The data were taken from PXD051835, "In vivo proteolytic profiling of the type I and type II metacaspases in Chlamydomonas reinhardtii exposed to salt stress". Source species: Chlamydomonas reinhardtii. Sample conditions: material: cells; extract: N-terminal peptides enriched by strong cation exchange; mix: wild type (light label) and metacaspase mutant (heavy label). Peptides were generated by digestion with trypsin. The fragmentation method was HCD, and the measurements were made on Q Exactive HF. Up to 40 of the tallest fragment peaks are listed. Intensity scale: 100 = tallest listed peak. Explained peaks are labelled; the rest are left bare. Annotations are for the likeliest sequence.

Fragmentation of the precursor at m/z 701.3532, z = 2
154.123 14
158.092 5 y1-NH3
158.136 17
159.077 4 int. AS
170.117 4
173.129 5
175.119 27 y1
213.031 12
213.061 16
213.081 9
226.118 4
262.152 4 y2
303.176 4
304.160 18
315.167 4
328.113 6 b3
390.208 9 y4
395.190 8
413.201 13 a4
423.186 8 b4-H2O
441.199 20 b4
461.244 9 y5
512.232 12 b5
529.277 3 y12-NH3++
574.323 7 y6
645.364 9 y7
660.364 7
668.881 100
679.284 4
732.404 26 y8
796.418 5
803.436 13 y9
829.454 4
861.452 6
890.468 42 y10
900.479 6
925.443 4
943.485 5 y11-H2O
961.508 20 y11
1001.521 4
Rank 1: [-17.0265]-QESLASASALAGASR
Reliability: confident
Not ruled out: none close
Molecular formula: C57H96N18O23
Monoisotopic mass: 1400.6896 Da
Precursor mass error: +1.6 ppm
Bond coverage: 11 of 14
From protein: Uncharacterized protein (CHLRE_16g682850v5, A0A2K3CUY1)
Neutral mass: 1400.692 Da
Order not shown by the fragments: Q1-S3, G12-A13